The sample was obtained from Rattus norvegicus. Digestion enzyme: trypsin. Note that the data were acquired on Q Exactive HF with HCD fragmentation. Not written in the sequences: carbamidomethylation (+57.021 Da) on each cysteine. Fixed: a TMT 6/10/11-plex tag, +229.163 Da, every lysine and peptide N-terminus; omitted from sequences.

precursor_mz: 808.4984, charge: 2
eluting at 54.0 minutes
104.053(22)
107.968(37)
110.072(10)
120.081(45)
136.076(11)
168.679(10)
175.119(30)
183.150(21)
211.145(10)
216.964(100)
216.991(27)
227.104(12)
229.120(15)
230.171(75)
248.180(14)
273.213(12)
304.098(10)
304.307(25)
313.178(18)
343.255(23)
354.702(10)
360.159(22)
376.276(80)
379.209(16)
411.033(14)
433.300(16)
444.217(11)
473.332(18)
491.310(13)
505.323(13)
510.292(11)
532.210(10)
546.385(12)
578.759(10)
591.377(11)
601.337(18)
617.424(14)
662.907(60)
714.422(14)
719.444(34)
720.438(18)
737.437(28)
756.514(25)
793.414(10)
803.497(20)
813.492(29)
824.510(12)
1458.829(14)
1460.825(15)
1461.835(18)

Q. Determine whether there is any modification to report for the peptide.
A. No, there is none to report.

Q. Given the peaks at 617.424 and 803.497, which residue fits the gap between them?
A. The step is 186.073; tryptophan (W) has residue mass 186.079 and matches it.

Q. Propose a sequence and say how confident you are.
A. LEELVWAIGK (99%)

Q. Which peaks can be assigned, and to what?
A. 376.276 y1+ | 433.300 y2+ | 546.385 y3+ | 617.424 y4+ | 803.497 y5+ | 343.255 b1+ | 601.337 b3+ | 714.422 b4+ | 813.492 b5+ | 230.171 tag ion

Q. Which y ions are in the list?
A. y1, y2, y3, y4 and y5.